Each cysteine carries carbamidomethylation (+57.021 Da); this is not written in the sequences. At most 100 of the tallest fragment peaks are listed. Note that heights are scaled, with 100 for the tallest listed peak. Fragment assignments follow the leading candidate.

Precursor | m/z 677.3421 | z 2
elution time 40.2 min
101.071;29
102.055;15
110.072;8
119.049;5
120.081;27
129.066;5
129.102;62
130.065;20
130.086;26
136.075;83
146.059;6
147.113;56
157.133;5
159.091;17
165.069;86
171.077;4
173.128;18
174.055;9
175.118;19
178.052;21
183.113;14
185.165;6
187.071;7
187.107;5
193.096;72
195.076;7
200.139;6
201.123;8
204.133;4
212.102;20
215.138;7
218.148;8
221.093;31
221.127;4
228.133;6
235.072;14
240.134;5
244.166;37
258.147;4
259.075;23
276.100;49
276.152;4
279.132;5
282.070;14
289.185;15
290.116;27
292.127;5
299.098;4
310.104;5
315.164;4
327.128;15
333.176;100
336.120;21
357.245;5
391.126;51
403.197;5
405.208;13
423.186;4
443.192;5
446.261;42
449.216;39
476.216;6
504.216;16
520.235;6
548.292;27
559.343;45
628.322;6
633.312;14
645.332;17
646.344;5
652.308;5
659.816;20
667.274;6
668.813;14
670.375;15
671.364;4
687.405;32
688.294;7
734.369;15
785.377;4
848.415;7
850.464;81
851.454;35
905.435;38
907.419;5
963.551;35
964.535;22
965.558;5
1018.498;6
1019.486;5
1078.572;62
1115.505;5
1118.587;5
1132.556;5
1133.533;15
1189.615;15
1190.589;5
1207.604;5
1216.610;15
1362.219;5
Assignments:
* 147.11 = y(1)+
* 276.15 = y(2)+
* 333.18 = y(3)+
* 446.26 = y(4)+
* 559.34 = y(5)+
* 687.41 = y(6)+
* 850.46 = y(7)+
* 963.55 = y(8)+
* 1078.57 = y(9)+
* 276.10 = b(2)+
* 391.13 = b(3)+
* 504.22 = b(4)+
* 667.27 = b(5)+
* 129.10 = y(1)-H2O+
* 130.09 = y(1)-NH3+
* 258.15 = y(2)-H2O+
* 315.16 = y(3)-H2O+
* 670.38 = y(6)-NH3+
* 1189.62 = y(10)-NH3+
* 212.10 = b(2)-CH4SO+
* 259.08 = b(2)-NH3+
* 327.13 = b(3)-CH4SO+
* 476.22 = a(4)+
* 187.07 = GE internal
* 292.13 = YQ internal
* 520.24 = QDLY internal
* 101.07 = immonium Q
* 102.06 = immonium E
* 136.08 = immonium Y
Peptide call: M[Oxidation]QDLYQLIGEK
Est. probability: 99%
Elemental formula: C59H96N14O20S | Theoretical neutral mass: 1352.6646 Da | Error: +3.7 ppm | Intensity explained: 49% | Precursor neutral mass: 1352.670 Da | Stretches of unproven order: M1-Q2

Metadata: The sample derives from Bacillus subtilis. Enzyme used for proteolysis: trypsin. The mass spectrometer was Q Exactive.